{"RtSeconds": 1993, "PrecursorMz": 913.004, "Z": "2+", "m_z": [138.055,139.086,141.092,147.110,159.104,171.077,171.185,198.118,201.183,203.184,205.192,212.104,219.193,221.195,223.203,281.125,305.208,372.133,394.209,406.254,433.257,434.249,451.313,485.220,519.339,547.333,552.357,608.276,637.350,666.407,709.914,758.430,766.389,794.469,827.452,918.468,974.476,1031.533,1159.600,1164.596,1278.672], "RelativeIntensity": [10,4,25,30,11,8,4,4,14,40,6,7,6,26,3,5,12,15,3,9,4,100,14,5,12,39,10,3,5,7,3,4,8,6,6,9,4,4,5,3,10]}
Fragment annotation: 451.313 (y1) | 552.357 (y2) | 666.407 (y3) | 794.469 (y4) | 1278.672 (y8) | 434.249 (b1) | 547.333 (b2) | 758.430 (b4) | 918.468 (b5) | 1031.533 (b6) | 1159.600 (b7) | 1164.596 (y7-NH3) | 406.254 (a1) | 519.339 (a2) | 372.133 (int(PNC[Carbamidomethyl]))
Proposed peptides:
1. [iTRAQ8plex]-ELPNC[Carbamidomethyl]IQNTK[iTRAQ8plex]: 0.99
Chemical formula: C64[13C]14H133N21[15N]2O24S
Theoretical neutral mass: 1824.0025 Da
Share of listed intensity explained: 49%
Bond coverage: 8 of 9
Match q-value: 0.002
From protein: Protein S100 (S100A12, A0A452EDZ4)
Species: Capra hircus
Precursor neutral mass: 1823.993 Da
Order not fixed by the main ion series: P3-N4

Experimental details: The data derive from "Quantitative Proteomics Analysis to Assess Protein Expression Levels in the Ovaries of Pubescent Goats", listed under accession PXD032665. The sample originates from Capra hircus. The proteins underwent trypsin digestion. For these measurements the instrument was Q Exactive HF.